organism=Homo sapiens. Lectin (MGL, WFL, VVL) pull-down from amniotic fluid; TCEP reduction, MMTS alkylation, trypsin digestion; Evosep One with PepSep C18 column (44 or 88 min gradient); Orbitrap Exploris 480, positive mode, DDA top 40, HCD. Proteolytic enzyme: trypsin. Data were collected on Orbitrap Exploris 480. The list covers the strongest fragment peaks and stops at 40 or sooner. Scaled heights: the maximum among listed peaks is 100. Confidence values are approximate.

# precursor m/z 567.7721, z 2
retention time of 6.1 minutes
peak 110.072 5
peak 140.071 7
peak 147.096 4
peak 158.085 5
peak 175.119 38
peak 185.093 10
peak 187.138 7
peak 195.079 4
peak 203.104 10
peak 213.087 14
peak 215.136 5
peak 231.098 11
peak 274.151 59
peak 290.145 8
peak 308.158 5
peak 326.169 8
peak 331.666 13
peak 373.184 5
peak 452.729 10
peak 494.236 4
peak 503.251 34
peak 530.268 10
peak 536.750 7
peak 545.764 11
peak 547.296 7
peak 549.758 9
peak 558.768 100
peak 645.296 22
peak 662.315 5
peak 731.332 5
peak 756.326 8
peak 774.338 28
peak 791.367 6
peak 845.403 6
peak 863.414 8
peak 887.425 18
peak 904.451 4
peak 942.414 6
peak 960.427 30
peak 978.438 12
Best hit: ETLEDTRDR
Conf.: confident
Modified residues: none | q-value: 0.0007 | Species: Homo sapiens | Precursor neutral mass: 1133.530 Da
Fragment ions: y1 = 175.119 | a2 = 203.104 | b2-H2O = 213.087 | b2 = 231.098 | y4(2+) = 274.151 | y2 = 290.145 | b3-H2O = 326.169 | y5(2+) = 331.666 | int DTR = 373.184 | y7(2+) = 452.729 | y8(2+) = 503.251 | y4-NH3 = 530.268 | y4 = 547.296 | precursor-H2O(2+) = 558.768 | y5-NH3 = 645.296 | y6-NH3 = 774.338 | y6 = 791.367 | b7 = 845.403 | y7-NH3 = 887.425 | y7 = 904.451 | b8-H2O = 942.414 | b8 = 960.427